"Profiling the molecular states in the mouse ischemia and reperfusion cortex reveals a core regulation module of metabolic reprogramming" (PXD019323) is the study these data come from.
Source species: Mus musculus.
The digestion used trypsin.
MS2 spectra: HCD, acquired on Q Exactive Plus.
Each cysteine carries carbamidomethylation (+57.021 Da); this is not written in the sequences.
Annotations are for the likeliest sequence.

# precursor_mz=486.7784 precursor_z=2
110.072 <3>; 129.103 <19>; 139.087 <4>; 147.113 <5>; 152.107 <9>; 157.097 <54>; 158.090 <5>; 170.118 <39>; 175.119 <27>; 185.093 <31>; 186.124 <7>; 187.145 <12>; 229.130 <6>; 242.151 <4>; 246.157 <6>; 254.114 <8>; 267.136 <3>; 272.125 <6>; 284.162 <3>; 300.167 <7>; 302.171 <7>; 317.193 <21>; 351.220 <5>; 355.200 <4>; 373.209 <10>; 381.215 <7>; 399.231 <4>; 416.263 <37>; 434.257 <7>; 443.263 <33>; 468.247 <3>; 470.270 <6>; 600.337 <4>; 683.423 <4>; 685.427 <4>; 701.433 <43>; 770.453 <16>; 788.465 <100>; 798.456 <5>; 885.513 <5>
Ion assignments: y1 +R at 175.12, y2 +A at 246.16, y3 +A at 317.19, y4 +V at 416.26, y6 +K(+86.04)A at 701.43, y6²⁺ at 351.22, y7 +S at 788.47, y8 +P at 885.51, y8²⁺ at 443.26, b2 +SP at 185.09, b3 +S at 272.13, y1-NH3 at 158.09, y2-NH3 at 229.13, y3-NH3 at 300.17, y5-NH3 at 470.27, y7-H2O at 770.45, y8-H2O²⁺ at 434.26, b3-H2O at 254.11, b4-H2O at 468.25, b7-H2O²⁺ at 355.20, a2 at 157.10, internal AVA at 242.15, internal SK(+86.04)-H2O at 284.16, internal SK(+86.04) at 302.17, internal SK(+86.04)A at 373.21
Suggested sequence: SPSK(+86.04)AVAAR - 90%
PTMs: hydroxyisobutyrylation on K4 | Monoisotopic mass: 971.5400 Da | Explained intensity: 78% | Backbone bonds with an ion: 7 of 8 | Protein: Protein transport protein Sec61 subunit beta (Sec61b, Q9CQS8) | Position in protein: 17-25 | Neutral mass: 971.542 Da | Order not shown by the fragments: K4-A5